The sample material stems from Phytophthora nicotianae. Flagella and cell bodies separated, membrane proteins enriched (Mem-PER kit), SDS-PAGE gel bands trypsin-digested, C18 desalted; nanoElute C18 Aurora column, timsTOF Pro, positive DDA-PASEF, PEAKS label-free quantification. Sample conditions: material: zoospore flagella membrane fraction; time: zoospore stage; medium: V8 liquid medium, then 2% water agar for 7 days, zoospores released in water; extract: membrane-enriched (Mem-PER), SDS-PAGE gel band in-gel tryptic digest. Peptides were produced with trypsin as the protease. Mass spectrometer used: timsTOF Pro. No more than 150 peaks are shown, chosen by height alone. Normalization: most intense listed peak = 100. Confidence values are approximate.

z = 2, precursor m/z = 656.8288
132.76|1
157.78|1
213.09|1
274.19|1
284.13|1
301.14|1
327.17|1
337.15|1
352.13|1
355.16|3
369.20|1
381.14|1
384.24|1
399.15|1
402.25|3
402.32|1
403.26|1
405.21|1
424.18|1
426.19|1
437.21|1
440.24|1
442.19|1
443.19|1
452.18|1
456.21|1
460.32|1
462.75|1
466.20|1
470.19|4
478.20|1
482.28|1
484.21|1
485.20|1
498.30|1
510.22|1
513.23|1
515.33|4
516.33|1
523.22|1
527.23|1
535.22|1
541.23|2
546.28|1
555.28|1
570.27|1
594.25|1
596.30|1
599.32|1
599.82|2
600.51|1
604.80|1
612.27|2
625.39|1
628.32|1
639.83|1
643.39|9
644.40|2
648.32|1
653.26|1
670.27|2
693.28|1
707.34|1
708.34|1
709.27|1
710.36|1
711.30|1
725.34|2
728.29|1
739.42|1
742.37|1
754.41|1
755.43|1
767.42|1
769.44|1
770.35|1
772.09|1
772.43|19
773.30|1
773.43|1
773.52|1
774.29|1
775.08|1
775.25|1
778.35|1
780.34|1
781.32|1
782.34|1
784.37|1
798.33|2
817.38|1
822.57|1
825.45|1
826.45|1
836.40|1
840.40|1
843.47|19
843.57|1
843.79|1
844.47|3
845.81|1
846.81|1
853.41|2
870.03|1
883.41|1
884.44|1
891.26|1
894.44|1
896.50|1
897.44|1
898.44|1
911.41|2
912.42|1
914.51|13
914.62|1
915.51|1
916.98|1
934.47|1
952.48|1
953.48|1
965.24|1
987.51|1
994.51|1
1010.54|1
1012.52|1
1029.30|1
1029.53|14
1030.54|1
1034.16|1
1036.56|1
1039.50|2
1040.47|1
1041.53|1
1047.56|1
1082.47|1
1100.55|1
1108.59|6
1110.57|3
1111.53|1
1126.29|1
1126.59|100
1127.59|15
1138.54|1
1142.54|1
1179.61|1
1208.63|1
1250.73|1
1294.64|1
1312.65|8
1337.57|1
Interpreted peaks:
274.19  y2+
284.13  b3+
355.16  int. APDA
381.14  b4-H2O+
399.15  b4+
402.25  y3+
442.19  a5+
452.18  b5-H2O+
470.19  b5+
484.21  int. PDAAE
498.30  y4-NH3+
515.33  y4+
523.22  b6-H2O+
541.23  b6+
555.28  y10-NH3++
599.32  y11++
612.27  int. PDAAEQ
643.39  y5+
644.40  y5+ 13C
670.27  b7+
772.43  y6+
773.43  y6+ 13C
798.33  b8+
843.47  y7+
844.47  y7+ 13C
883.41  a9+
896.50  y8-H2O+
911.41  b9+
912.42  b9+ 13C
914.51  y8+
915.51  y8+ 13C
1029.53  y9+
1030.54  y9+ 13C
1126.59  y10+
1127.59  y10+ 13C
1138.54  b11+
1179.61  y11-H2O+
1312.65  precursor+
Candidate peptides:
#1 DAPDAAEQIQVR, very high, 99%
Theoretical neutral mass: 1311.6419 Da
Backbone bonds with an ion: 11 of 11
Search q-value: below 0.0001
Order taken from the database: none